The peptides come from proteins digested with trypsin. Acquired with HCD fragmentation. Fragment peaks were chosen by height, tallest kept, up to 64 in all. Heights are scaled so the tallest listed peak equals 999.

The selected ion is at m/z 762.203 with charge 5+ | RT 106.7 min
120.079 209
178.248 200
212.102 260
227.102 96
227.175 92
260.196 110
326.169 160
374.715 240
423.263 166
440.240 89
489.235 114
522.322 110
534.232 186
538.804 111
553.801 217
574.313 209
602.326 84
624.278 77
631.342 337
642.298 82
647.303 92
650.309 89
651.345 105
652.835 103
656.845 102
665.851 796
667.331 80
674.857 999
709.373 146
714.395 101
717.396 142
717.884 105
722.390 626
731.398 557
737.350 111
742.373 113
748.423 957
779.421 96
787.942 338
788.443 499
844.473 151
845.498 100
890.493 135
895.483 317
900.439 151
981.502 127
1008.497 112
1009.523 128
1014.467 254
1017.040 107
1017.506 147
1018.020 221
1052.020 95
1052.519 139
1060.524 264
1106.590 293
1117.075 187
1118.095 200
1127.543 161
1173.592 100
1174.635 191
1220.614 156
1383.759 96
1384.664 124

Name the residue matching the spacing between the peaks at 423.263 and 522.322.
Observed difference: 99.059. Matching residue: valine (V). Residue mass: 99.068.

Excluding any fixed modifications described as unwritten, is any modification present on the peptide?
Modifications to report: none.

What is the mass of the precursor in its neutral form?
Mass (neutral) 3805.979 Da, computed as (m/z − 1.00728) × 5.

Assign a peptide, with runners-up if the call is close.
KPVDLHTVWANSIILSADVNHLYNPNFPEVYLK, probability 0.99

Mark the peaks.
imm F 120.08
internal NP 212.10
internal PE 227.10
internal II 227.18
y2 260.20
internal PEV 326.17
y6²⁺ 374.72
y3 423.26
internal PEVY 489.24
y4 522.32
b9²⁺ 538.80
y9²⁺ 553.80
b10²⁺ 574.31
b11²⁺ 631.34
b12-H2O²⁺ 665.85
b12²⁺ 674.86
b13-H2O²⁺ 722.39
b13²⁺ 731.40
y6 748.42
b14-NH3²⁺ 779.42
b14²⁺ 787.94
b14²⁺+i 788.44
b15²⁺ 844.47
b8 890.49
y7 895.48
y16²⁺ 981.50
y17-NH3²⁺ 1008.50
y8 1009.52
y18-NH3²⁺ 1052.02
y18-NH3²⁺+i 1052.52
y18²⁺ 1060.52
y9 1106.59
y19²⁺ 1117.08
y20²⁺ 1173.59
y10 1220.61

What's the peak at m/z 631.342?
The signal at m/z 631.342 is annotated b11²⁺: the first 11 residues (KPVDLHTVWAN), charge 2+.

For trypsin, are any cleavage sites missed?
Zero.

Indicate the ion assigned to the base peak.
The peak at m/z 674.857 is assigned to b12²⁺, which represents the first 12 residues (KPVDLHTVWANS), charge 2+.